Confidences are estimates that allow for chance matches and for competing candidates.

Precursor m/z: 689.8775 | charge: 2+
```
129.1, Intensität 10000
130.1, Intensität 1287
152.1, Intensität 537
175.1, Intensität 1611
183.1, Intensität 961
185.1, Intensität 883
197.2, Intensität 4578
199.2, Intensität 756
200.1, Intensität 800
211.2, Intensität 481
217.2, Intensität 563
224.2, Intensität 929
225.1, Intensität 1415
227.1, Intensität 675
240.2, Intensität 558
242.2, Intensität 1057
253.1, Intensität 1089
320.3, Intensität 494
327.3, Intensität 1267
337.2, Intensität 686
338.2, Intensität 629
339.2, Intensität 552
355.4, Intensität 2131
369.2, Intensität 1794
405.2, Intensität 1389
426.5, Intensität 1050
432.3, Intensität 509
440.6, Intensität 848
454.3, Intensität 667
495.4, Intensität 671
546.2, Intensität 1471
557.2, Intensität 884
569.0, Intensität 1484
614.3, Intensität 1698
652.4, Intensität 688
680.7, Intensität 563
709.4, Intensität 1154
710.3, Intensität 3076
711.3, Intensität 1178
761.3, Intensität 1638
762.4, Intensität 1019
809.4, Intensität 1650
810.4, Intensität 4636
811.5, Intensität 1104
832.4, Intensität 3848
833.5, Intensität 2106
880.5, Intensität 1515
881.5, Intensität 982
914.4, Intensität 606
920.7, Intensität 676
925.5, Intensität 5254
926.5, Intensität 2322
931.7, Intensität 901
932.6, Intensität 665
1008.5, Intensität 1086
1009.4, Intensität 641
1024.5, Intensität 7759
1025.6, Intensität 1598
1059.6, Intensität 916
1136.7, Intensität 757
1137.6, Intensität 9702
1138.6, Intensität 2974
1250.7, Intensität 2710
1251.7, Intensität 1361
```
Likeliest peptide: KIIVDTYGGWAR
Reliability: 0.99
Theoretical neutral mass: 1377.7405 Da
Precursor error: -0.0 ppm
Cleavages seen: 9 of 11
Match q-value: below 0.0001
From protein: S-adenosylmethionine synthase (metK, A0QWT3)
Organism: Mycolicibacterium smegmatis
Precursor neutral mass: 1377.740 Da
Order taken from the database: W10-A11
Assigned peaks: 175.1 (y1), 432.3 (y3), 546.2 (y5), 709.4 (y6), 810.4 (y7), 925.5 (y8), 1024.5 (y9), 1137.6 (y10), 1250.7 (y11), 242.2 (b2), 224.2 (b2-H2O), 225.1 (b2-NH3), 337.2 (b3-H2O), 652.4 (b6-H2O), 327.3 (a3), 355.4 (b3 or y6++), 811.5 (y7 13C), 926.5 (y8 13C), 1025.6 (y9 13C), 1138.6 (y10 13C), 1251.7 (y11 13C)

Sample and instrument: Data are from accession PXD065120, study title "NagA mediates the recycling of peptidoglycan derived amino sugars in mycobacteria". The sample analysed here came from Mycolicibacterium smegmatis. Experimental condition: material: whole cells; medium: Middlebrook 7H9; time: mid-exponential phase (OD600 0.8); genotype: wild type. Peptides were generated by digestion with trypsin. The mass spectrometer was Orbitrap Fusion. Expect fragment mass errors of up to 0.5 m/z.